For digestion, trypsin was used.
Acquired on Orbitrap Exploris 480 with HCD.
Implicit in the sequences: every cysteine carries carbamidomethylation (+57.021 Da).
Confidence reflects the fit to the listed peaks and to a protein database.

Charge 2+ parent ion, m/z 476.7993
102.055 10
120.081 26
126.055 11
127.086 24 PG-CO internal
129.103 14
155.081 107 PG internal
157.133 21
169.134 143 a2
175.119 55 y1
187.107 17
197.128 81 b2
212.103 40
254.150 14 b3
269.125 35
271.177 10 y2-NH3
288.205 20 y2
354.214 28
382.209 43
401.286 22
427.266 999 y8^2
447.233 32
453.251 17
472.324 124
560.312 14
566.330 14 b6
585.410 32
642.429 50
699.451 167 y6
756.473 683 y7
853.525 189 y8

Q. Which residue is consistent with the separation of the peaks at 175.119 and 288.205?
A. Spacing 113.086 -> leucine or isoleucine (L/I), residue mass 113.084.

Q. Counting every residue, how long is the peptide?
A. 9 residues in total.

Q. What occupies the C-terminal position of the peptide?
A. R, that is, arginine.

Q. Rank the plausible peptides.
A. VPGLAQVLR (prob. 0.99)

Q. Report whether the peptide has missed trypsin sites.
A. No, none.

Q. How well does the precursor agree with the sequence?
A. The computed m/z is 476.8006; the error is therefore -2.6 ppm.

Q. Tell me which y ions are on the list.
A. y1, y2, y6, y7 and y8.

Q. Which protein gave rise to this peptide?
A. Uncharacterized protein (CHLRE_16g675188v5, A0A2K3CVT3, Chlamydomonas reinhardtii), residues 177 to 185.